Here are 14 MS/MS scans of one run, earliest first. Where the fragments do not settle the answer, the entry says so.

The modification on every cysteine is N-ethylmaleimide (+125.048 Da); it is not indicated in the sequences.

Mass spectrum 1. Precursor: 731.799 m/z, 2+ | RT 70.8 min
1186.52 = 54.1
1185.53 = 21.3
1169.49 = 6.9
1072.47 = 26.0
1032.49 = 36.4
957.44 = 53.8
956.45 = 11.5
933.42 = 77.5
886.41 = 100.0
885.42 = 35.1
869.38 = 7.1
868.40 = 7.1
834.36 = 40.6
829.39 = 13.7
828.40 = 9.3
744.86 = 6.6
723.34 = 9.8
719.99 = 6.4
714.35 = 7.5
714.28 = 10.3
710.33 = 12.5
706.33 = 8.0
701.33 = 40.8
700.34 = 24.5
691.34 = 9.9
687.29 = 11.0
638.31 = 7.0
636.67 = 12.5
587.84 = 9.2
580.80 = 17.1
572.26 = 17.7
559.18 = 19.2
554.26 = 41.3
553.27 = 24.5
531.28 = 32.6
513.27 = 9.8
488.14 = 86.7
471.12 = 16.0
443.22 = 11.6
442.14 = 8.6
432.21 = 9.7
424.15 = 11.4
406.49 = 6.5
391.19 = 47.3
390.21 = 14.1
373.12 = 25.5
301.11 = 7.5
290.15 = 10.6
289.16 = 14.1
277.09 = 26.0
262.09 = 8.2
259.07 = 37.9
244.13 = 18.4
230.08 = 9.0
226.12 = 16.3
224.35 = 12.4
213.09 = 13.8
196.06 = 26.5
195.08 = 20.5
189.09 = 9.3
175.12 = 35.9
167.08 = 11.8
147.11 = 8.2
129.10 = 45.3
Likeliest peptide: EM[+15.9949]NDAGQFYTN[+0.9840]R, 80% / EM[+15.9949]NDAGQ[+0.9840]FYTNR, 15%
Peaks accounted for (best match): {"175.12": "y1", "213.09": "b2-CH4SO", "230.08": "int. ND", "259.07": "b2-H2O", "262.09": "int. M[+15.9949]N", "277.09": "b2", "290.15": "y2", "301.11": "int. NDA", "373.12": "b3-H2O", "391.19": "y3", "488.14": "b4-H2O", "554.26": "y4", "559.18": "b5-H2O", "701.33": "y5", "829.39": "y6", "868.40": "y7-H2O", "869.38": "y7-NH3", "886.41": "y7", "957.44": "y8", "1072.47": "y9", "1169.49": "y10-NH3", "1186.52": "y10"}

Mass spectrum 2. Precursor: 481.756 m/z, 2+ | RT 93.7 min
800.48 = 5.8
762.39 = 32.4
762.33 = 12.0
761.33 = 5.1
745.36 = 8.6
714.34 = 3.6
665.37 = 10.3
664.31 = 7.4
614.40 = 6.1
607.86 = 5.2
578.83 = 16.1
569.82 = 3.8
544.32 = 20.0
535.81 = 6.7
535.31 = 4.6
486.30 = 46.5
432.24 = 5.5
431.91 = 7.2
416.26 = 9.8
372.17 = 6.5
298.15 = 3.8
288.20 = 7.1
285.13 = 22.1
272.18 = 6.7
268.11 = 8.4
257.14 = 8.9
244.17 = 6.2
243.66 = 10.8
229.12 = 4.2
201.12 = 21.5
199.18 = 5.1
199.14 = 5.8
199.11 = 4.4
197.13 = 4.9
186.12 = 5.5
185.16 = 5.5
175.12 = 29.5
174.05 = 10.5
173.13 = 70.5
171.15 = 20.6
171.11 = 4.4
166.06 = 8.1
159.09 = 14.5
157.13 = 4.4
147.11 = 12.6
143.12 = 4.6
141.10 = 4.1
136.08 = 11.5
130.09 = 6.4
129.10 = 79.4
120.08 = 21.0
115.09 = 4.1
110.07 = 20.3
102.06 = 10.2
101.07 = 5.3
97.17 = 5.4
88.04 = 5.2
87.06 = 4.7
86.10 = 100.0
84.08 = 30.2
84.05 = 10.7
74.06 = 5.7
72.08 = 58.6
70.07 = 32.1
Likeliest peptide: SLW[+31.9898]QQIR, 90%
Modified residues: dioxidation on W3
Bonds covered: 5 of 6
Peaks accounted for: {"84.05": "Imm-Q-NH3", "86.10": "Imm-L/I", "101.07": "Imm-Q", "159.09": "Imm-W", "173.13": "a2", "175.12": "y1", "201.12": "b2", "288.20": "y2", "416.26": "y3", "544.32": "y4", "745.36": "y5-NH3", "762.39": "y5"}

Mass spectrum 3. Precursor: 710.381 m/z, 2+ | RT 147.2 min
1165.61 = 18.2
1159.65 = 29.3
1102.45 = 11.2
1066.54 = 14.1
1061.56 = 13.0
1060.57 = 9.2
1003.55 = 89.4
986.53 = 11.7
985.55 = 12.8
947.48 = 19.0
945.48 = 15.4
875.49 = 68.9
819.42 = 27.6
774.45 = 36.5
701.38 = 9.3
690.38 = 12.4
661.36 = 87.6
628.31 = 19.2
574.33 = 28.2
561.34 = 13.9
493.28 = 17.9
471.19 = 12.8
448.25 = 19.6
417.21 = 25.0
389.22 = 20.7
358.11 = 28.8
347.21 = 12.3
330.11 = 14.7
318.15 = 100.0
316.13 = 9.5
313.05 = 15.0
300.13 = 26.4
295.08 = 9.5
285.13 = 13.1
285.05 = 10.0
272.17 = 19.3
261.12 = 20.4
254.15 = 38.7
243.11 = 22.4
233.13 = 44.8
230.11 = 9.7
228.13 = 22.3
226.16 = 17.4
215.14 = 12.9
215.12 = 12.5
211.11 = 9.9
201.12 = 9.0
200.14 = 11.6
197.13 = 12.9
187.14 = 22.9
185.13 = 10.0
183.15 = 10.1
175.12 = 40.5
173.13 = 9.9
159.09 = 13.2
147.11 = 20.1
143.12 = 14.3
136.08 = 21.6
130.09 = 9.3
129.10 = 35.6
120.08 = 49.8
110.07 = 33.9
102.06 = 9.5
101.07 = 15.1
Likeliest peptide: [+42.0106]-AFGVQTISGTGALR, 75% / other, 25%
Peaks accounted for: {"101.07": "Imm-Q", "120.08": "Imm-F", "173.13": "int. IS-CO", "175.12": "y1", "185.13": "int. AL", "187.14": "int. TI-CO", "197.13": "int. TI-H2O", "200.14": "int. VQ-CO", "201.12": "int. IS", "215.14": "int. TI", "228.13": "int. VQ", "230.11": "int. QT", "233.13": "a2", "243.11": "b2-H2O", "261.12": "b2", "300.13": "b3-H2O", "318.15": "b3", "389.22": "a4", "417.21": "b4", "493.28": "y10-H2O++", "574.33": "y6", "628.31": "b6-H2O", "661.36": "y7", "701.38": "precursor-H2O++", "774.45": "y8", "875.49": "y9", "985.55": "y10-H2O", "986.53": "y10-NH3", "1003.55": "y10", "1159.65": "y12"}

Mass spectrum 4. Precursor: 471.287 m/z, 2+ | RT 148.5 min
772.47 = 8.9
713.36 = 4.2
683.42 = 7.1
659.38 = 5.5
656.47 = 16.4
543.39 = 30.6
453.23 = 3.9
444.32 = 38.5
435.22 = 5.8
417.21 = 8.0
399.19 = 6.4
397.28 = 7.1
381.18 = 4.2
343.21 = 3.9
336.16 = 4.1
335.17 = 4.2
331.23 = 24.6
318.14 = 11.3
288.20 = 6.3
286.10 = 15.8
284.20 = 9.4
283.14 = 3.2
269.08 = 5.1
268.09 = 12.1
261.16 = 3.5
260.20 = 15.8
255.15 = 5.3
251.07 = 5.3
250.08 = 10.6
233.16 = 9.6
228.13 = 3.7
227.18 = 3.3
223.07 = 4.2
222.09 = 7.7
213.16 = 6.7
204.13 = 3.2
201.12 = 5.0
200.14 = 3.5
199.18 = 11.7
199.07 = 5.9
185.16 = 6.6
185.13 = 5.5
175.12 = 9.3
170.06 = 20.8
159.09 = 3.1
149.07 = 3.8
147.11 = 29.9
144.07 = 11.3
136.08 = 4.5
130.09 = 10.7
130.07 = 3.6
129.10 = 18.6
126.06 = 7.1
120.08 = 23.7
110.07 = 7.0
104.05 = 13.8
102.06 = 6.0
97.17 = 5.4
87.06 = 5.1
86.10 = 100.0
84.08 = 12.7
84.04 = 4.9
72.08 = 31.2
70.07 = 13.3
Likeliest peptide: [+42.0106]-ENLVIALK, 80% / other, 20%
Peaks accounted for: {"72.08": "Imm-V", "84.04": "Imm-E-H2O", "84.08": "Imm-K-NH3", "86.10": "Imm-L/I", "87.06": "Imm-N", "102.06": "Imm-E", "129.10": "y1-H2O", "130.09": "y1-NH3", "144.07": "a1", "147.11": "y1", "185.13": "int. IA", "185.16": "int. LV-CO", "200.14": "int. NL-CO", "213.16": "int. LV", "228.13": "int. NL", "260.20": "y2", "268.09": "b2-H2O", "269.08": "b2-NH3", "284.20": "int. VIA", "286.10": "b2", "331.23": "y3", "381.18": "b3-H2O", "397.28": "int. LVIA", "399.19": "b3", "444.32": "y4", "543.39": "y5", "656.47": "y6"}

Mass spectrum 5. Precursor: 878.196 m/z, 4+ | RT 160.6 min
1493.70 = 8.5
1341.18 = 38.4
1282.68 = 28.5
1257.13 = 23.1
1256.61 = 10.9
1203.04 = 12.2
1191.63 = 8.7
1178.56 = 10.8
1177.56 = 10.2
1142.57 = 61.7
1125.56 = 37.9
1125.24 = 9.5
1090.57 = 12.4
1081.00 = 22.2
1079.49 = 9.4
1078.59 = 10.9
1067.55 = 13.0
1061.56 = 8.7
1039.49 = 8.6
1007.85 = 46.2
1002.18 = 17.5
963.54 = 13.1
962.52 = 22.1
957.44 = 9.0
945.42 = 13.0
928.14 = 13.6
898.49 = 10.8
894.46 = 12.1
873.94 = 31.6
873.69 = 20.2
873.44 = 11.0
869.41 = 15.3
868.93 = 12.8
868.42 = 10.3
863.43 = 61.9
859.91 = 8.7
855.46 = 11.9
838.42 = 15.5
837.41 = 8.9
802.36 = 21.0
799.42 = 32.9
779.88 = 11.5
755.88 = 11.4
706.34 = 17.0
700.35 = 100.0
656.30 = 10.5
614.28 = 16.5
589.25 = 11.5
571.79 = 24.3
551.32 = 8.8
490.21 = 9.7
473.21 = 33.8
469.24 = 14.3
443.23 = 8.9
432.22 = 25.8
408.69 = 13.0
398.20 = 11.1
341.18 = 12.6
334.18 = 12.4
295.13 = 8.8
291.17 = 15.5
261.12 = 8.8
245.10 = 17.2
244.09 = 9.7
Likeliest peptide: HGGEAHINEPSSIGSLQEAAVNKNLDAFEAFKK isolated at M+1, 40% / other, 60%
Peaks accounted for: {"295.13": "b6++", "408.69": "b8++", "469.24": "y8-H2O++", "473.21": "b9++", "589.25": "b6", "656.30": "b13-H2O++", "855.46": "y24+++", "873.44": "precursor-H2O++++", "873.69": "precursor-NH3++++", "873.94": "precursor-NH3++++ M+1", "945.42": "b9", "1090.57": "y20++", "1282.68": "y24++"}

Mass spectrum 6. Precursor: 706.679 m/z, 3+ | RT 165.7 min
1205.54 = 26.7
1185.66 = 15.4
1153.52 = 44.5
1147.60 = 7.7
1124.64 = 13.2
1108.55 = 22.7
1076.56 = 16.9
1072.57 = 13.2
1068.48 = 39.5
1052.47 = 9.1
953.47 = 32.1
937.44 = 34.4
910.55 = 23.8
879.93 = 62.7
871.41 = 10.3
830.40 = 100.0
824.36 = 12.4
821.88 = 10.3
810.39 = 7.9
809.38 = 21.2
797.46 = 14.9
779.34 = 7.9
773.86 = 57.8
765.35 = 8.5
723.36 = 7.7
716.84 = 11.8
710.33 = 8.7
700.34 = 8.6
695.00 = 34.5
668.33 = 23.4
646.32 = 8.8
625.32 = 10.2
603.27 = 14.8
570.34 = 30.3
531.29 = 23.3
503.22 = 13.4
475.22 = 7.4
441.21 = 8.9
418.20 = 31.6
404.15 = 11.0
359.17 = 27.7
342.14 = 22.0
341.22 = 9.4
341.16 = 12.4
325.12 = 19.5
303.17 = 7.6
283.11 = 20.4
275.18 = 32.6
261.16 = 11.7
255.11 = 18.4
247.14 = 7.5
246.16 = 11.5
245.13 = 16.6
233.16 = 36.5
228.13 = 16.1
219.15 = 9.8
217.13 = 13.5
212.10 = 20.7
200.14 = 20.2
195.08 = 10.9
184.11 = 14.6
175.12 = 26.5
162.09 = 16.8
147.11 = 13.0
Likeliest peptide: NPFVLNNLHMQYDIQDR isolated at M+1, 99%
Modified residues: none
Bonds covered: 13 of 16
Peaks accounted for: {"175.12": "y1", "184.11": "a2", "195.08": "b2-NH3", "200.14": "int. LN-CO", "212.10": "b2", "217.13": "int. PF-CO", "219.15": "int. FV-CO", "228.13": "int. LN", "245.13": "int. PF", "247.14": "int. FV", "341.16": "b3-H2O", "342.14": "b3-NH3", "359.17": "b3", "441.21": "b4-NH3", "531.29": "y4", "603.27": "y9++", "646.32": "y5", "668.33": "y16+++", "700.34": "precursor-H2O+++", "716.84": "y11++", "765.35": "y12-NH3++", "773.86": "y12++", "809.38": "y6", "821.88": "y13-NH3++", "830.40": "y13++", "871.41": "y14-NH3++", "879.93": "y14++", "937.44": "y7", "953.47": "y15++", "1068.48": "y8", "1205.54": "y9"}

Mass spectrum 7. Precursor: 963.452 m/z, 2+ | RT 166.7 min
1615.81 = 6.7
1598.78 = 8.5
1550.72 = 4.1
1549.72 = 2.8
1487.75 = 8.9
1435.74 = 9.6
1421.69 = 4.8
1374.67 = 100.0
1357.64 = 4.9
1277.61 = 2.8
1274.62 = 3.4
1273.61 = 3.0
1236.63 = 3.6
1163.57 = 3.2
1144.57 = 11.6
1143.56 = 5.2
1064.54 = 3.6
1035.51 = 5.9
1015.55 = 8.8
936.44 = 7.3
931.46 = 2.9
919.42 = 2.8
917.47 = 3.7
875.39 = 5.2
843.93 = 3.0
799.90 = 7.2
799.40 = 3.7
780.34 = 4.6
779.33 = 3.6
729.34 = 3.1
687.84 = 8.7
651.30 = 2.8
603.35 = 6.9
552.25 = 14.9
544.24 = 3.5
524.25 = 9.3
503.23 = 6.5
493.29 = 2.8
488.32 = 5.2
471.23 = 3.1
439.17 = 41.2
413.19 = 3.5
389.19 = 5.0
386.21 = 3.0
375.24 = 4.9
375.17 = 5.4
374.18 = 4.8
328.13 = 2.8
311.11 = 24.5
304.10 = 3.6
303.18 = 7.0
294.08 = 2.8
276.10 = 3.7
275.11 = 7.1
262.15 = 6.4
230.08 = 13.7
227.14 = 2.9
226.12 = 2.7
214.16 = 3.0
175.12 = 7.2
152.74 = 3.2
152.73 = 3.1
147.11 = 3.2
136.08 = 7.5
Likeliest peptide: YM[+15.9949]QLPNQVW[+31.9898]DDIISR, 90%
Modified residues: oxidation on M2 and dioxidation on W9
Bonds covered: 12 of 14
Peaks accounted for: {"136.08": "Imm-Y", "175.12": "y1", "262.15": "y2", "276.10": "int. M[+15.9949]Q", "311.11": "b2", "375.17": "b3-CH4SO", "375.24": "y3", "389.19": "int. M[+15.9949]QL", "439.17": "b3", "488.32": "y4", "524.25": "a4", "552.25": "b4", "603.35": "y5", "687.84": "y11++", "799.40": "y13-H2O++", "799.90": "y13-NH3++", "919.42": "y7-NH3", "931.46": "precursor-CH4SO++", "936.44": "y7", "1035.51": "y8", "1163.57": "y9", "1277.61": "y10", "1357.64": "y11-NH3", "1374.67": "y11", "1487.75": "y12", "1598.78": "y13-NH3", "1615.81": "y13"}

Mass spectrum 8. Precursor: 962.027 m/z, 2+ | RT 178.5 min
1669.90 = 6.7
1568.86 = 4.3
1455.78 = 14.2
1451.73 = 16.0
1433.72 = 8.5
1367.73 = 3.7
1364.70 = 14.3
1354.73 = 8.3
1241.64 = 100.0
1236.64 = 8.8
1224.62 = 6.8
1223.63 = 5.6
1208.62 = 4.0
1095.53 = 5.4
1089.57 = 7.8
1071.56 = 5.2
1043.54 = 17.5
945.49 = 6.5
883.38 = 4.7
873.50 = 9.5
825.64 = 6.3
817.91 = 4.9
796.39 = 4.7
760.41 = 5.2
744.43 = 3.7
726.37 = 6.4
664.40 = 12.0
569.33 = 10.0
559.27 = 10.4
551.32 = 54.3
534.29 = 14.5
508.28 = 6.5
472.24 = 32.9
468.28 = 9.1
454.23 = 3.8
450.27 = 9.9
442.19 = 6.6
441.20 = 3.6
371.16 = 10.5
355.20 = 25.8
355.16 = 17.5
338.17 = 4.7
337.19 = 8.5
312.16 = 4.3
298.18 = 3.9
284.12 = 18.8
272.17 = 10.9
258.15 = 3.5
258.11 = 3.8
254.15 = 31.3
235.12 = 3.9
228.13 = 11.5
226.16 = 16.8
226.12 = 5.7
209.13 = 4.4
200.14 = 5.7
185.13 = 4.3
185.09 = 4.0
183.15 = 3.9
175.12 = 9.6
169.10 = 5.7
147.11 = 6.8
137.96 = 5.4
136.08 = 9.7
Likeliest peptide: [+26.0157]-QVTITIPTPQENTDIVK, 40% / other, 60%
Peaks accounted for: {"147.11": "y1", "226.12": "int. PQ", "226.16": "a2", "254.15": "b2", "258.11": "int. QE", "337.19": "b3-H2O", "338.17": "b3-NH3", "355.16": "int. PQE", "355.20": "b3", "450.27": "b4-H2O", "468.28": "b4", "551.32": "b5-H2O", "569.33": "b5", "664.40": "b6-H2O", "1043.54": "y9", "1223.63": "y11-H2O", "1224.62": "y11-NH3", "1241.64": "y11", "1354.73": "y12", "1455.78": "y13", "1568.86": "y14", "1669.90": "y15"}

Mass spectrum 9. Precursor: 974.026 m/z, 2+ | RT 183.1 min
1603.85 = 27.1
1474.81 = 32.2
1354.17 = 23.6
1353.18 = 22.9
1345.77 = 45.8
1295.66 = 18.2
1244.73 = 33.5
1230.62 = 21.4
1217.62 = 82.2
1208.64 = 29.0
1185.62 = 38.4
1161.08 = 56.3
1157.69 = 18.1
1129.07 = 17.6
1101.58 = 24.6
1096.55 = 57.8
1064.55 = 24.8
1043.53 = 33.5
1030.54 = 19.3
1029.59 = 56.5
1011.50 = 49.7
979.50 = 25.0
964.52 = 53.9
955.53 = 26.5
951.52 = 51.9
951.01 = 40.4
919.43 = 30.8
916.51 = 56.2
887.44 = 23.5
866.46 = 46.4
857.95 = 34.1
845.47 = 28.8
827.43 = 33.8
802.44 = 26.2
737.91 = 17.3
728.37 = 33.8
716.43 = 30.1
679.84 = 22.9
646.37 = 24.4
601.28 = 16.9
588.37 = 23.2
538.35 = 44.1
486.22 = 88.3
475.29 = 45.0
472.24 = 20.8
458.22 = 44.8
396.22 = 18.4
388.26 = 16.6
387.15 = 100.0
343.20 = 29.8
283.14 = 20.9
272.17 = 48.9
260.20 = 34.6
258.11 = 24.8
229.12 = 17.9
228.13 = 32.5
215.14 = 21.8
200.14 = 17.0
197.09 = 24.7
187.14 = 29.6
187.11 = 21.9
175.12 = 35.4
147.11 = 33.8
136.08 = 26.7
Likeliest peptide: TLQEETSKLAEQLSQLK isolated at M+1, 99%
Modified residues: none
Bonds covered: 15 of 16
Peaks accounted for: {"147.11": "y1", "187.14": "a2", "215.14": "b2", "260.20": "y2", "343.20": "b3", "387.15": "int. QEE", "388.26": "y3", "458.22": "int. EQLS", "472.24": "b4", "475.29": "y4", "588.37": "y5", "601.28": "b5", "679.84": "b12++", "716.43": "y6", "737.91": "y13++", "802.44": "y14++", "845.47": "y7", "857.95": "y15-NH3++", "866.46": "y15++", "916.51": "y8", "964.52": "precursor-H2O++", "1029.59": "y9", "1030.54": "b9", "1101.58": "b10", "1157.69": "y10", "1230.62": "b11", "1244.73": "y11", "1345.77": "y12", "1474.81": "y13", "1603.85": "y14"}

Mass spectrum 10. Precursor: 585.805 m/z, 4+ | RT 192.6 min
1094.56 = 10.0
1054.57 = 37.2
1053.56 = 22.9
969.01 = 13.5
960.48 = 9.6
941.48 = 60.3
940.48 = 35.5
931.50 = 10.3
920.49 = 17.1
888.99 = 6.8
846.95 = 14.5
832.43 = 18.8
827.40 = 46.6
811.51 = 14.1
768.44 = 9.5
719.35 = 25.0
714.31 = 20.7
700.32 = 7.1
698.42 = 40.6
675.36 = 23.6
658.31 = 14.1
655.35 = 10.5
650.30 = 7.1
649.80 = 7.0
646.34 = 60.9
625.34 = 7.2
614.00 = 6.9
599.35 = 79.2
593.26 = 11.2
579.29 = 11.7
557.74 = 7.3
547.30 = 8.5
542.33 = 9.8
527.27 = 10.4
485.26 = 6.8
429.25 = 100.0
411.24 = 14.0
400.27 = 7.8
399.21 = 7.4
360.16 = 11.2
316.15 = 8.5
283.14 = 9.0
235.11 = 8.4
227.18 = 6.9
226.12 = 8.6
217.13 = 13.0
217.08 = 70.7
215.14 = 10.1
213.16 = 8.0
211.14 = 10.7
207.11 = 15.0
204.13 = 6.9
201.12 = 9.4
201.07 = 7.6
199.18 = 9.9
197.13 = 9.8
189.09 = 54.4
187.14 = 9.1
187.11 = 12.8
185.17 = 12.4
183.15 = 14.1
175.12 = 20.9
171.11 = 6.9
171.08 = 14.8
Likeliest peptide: SEVSPFDLELKYVLGDM[+15.9949]PKR isolated at M+1, 99%
Modified residues: oxidation on M17
Bonds covered: 12 of 19
Peaks accounted for: {"175.12": "y1", "189.09": "a2", "217.08": "b2", "316.15": "b3", "360.16": "int. PFD", "400.27": "y3", "547.30": "y4", "614.00": "y15+++", "646.34": "y16+++", "655.35": "y6-CH4SO", "675.36": "y17+++", "719.35": "y6", "768.44": "y7-CH4SO", "832.43": "y7", "846.95": "y14++", "920.49": "y15++", "931.50": "y8", "969.01": "y16++", "1094.56": "y9"}

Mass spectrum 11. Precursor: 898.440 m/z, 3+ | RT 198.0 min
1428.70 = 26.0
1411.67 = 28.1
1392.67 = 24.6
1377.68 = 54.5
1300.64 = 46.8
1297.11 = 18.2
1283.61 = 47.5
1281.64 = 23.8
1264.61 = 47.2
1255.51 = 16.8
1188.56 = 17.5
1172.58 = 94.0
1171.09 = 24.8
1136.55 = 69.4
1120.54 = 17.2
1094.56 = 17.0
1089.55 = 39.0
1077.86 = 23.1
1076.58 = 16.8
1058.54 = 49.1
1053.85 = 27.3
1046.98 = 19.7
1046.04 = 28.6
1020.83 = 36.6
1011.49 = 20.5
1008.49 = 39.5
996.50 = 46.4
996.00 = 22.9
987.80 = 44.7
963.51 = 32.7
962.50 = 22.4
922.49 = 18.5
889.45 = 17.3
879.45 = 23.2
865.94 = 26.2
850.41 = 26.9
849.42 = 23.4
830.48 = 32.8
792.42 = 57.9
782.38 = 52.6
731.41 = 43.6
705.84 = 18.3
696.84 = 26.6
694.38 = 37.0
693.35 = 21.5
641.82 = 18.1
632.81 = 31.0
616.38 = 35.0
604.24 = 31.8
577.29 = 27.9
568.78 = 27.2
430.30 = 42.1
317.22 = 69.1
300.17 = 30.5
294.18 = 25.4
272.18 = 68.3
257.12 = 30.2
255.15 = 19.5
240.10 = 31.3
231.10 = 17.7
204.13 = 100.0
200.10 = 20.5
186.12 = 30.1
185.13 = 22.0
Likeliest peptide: WLQQHVSEQQQQNCVDWLLGK isolated at M+1, 99%
Modified residues: only the fixed ones
Bonds covered: 16 of 20
Peaks accounted for: {"186.12": "y2-H2O", "204.13": "y2", "257.12": "int. QQ", "272.18": "a2", "300.17": "b2", "317.22": "y3", "430.30": "y4", "568.78": "b9++", "616.38": "y5", "632.81": "b10++", "641.82": "y10-H2O++", "693.35": "b5", "696.84": "b11++", "705.84": "y11-H2O++", "731.41": "y6", "792.42": "b6", "830.48": "y7", "879.45": "b7", "1008.49": "b8", "1058.54": "y8", "1136.55": "b9", "1172.58": "y9", "1188.56": "b18++", "1264.61": "b10", "1283.61": "y10-NH3", "1300.64": "y10", "1392.67": "b11", "1411.67": "y11-NH3", "1428.70": "y11"}

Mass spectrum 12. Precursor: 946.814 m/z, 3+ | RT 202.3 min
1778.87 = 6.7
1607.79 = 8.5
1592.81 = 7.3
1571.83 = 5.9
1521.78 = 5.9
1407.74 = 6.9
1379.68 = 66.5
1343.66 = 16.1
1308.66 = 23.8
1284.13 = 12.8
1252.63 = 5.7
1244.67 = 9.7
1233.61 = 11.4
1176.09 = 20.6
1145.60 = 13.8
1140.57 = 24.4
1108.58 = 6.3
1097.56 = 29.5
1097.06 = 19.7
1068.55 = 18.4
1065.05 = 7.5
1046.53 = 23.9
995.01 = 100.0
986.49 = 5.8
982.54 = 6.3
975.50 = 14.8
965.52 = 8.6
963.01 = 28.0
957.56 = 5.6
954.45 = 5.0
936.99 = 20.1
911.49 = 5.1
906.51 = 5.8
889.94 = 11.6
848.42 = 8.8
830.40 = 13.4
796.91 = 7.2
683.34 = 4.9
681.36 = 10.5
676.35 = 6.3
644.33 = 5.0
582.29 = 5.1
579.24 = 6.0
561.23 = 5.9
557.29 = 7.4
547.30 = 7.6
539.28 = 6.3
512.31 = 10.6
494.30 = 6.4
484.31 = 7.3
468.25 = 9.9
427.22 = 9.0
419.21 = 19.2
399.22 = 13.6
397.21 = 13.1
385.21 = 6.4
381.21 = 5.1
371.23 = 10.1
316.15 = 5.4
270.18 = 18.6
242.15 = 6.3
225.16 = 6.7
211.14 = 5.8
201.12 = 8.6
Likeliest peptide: GLVTDASGFPIADANVYVAGLEEKPM[+15.9949]R isolated at M+2, 98%
Modified residues: oxidation on M26
Bonds covered: 18 of 26
Peaks accounted for: {"201.12": "int. VT", "211.14": "int. PI", "242.15": "int. AGL", "270.18": "b3", "316.15": "int. VTD", "371.23": "b4", "397.21": "int. PIAD", "419.21": "y3", "468.25": "b5-H2O", "539.28": "b6-H2O", "547.30": "y4", "557.29": "b6", "582.29": "int. PIADAN", "644.33": "b7", "676.35": "y5", "683.34": "b8-H2O", "796.91": "y14++", "830.40": "b9-H2O", "848.42": "b9", "889.94": "y16++", "911.49": "y8-CH4SO", "963.01": "y18-CH4SO++", "975.50": "y8", "982.54": "y9-CH4SO", "986.49": "y18-NH3++", "995.01": "y18++", "1046.53": "y9", "1065.05": "y20-CH4SO++", "1068.55": "y19++", "1097.06": "y20++", "1097.56": "y20++ M+1", "1108.58": "y21-CH4SO++", "1140.57": "y21++", "1145.60": "y10", "1176.09": "y22++", "1233.61": "y23++", "1244.67": "y11-CH4SO", "1284.13": "y24++", "1308.66": "y11", "1407.74": "y12", "1521.78": "y13", "1592.81": "y14", "1778.87": "y16"}

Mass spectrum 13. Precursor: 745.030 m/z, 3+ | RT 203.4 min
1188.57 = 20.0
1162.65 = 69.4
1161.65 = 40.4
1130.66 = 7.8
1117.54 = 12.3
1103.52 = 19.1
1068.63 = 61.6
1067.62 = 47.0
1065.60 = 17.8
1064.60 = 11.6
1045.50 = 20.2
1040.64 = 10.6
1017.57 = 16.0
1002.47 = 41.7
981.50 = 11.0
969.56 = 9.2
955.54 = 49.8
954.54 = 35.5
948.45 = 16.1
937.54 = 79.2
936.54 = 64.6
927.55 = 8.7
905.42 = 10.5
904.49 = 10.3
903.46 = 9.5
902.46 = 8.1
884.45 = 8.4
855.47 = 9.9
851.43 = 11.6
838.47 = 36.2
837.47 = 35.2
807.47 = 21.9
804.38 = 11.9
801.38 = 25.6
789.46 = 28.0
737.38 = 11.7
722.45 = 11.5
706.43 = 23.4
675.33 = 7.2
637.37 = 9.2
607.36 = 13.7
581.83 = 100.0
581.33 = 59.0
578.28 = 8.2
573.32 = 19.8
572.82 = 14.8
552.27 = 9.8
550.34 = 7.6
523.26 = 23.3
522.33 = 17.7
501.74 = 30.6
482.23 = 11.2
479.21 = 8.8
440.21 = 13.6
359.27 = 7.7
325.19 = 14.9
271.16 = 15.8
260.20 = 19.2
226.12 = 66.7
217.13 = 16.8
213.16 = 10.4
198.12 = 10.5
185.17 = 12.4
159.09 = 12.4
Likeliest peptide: KVFYVW[+31.9898]FDAPFGYVSM[+15.9949]TK, 35% / other, 65%
Peaks accounted for: {"159.09": "Imm-W", "482.23": "y4", "523.26": "y9++", "637.37": "b5", "737.38": "y7-CH4SO", "801.38": "y7", "884.45": "y8-CH4SO", "948.45": "y8", "981.50": "y9-CH4SO", "1045.50": "y9", "1117.54": "b8", "1188.57": "b9"}

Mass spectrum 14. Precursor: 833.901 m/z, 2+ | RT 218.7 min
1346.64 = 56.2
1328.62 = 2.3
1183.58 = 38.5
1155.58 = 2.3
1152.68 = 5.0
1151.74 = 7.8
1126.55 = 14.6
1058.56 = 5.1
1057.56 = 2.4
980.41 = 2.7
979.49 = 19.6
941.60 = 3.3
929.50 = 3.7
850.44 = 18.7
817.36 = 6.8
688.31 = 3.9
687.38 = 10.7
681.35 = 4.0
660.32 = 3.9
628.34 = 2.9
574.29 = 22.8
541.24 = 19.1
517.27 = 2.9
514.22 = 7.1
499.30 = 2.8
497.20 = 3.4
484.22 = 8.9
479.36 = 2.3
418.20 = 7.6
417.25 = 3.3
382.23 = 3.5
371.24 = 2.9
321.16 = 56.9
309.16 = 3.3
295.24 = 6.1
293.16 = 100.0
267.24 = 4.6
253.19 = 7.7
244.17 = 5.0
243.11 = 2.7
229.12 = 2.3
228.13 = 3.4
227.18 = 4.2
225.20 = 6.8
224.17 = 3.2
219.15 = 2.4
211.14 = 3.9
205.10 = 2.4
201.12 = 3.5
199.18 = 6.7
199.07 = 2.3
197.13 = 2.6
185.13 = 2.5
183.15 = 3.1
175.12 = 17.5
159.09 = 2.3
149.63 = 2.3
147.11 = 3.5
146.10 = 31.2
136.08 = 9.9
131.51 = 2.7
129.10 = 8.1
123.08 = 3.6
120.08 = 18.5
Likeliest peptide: [+26.0157]-FFYGFEYLGVQDR, 85% / other, 15%
Modified residues: an acetaldehyde adduct on the N-terminus
Bonds covered: 10 of 12
Peaks accounted for: {"120.08": "Imm-F", "136.08": "Imm-Y", "146.10": "a1", "175.12": "y1", "205.10": "int. GF", "228.13": "int. VQ", "293.16": "a2", "321.16": "b2", "418.20": "y3", "484.22": "b3", "497.20": "int. YGFE", "517.27": "y4", "541.24": "b4", "574.29": "y5", "660.32": "a5", "687.38": "y6", "688.31": "b5", "817.36": "b6", "850.44": "y7", "979.49": "y8", "1126.55": "y9", "1183.58": "y10", "1328.62": "y11-H2O", "1346.64": "y11"}

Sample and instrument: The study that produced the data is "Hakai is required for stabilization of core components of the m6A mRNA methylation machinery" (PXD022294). Organism: Drosophila melanogaster. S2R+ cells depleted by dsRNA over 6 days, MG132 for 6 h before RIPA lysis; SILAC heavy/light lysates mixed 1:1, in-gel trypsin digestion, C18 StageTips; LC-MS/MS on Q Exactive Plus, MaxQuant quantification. Experimental condition: strain: S2R+; material: cells; genotype: control knockdown (lacZ dsRNA). Proteins were cut into peptides with trypsin. Note that the data were acquired on Q Exactive Plus with HCD fragmentation.